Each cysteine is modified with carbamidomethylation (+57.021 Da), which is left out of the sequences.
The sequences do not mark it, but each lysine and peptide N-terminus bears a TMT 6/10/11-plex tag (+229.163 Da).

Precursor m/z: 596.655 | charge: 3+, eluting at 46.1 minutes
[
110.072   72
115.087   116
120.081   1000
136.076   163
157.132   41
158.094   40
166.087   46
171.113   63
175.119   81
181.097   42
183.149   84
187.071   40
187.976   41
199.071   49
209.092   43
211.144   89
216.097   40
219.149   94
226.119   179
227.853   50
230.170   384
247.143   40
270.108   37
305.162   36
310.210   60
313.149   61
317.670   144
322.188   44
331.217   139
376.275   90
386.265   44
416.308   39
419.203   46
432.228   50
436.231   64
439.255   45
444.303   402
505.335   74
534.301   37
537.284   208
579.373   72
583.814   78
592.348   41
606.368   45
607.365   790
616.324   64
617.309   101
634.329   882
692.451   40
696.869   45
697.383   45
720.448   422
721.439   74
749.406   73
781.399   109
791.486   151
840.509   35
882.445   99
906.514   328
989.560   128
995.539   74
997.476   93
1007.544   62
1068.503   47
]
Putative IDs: {"TLYLADTFPTNFR": "99%"}
PTMs: only the fixed ones
Monoisotopic mass: 1786.9457 Da
Matched intensity: 75%
Cleavages seen: 12 of 12
Residues whose order the peaks leave open: none
Matched peaks:
120.08  immonium F
136.08  immonium Y
158.09  y(1)-17
175.12  y(1)
187.07  AD internal
216.10  TN internal
230.17  intact tag
305.16  y(2)-17
313.15  PTN internal
317.67  y(5)^2+
322.19  y(2)
331.22  b(1)
416.31  a(2)
419.20  y(3)-17
436.23  y(3)
444.30  b(2)
537.28  y(4)
579.37  a(3)
607.37  b(3)
616.32  y(5)-18
617.31  y(5)-17
634.33  y(5)
692.45  a(4)
720.45  b(4)
781.40  y(6)
791.49  b(5)
882.45  y(7)
906.51  b(6)
989.56  b(7)-18
997.48  y(8)
1068.50  y(9)

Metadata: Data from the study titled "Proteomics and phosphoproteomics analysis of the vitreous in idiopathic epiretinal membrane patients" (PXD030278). Sample source (organism): Homo sapiens. Sample conditions: material: vitreous humor. The digest was prepared with trypsin. The instrument was Orbitrap Exploris 480, and the fragmentation method was HCD.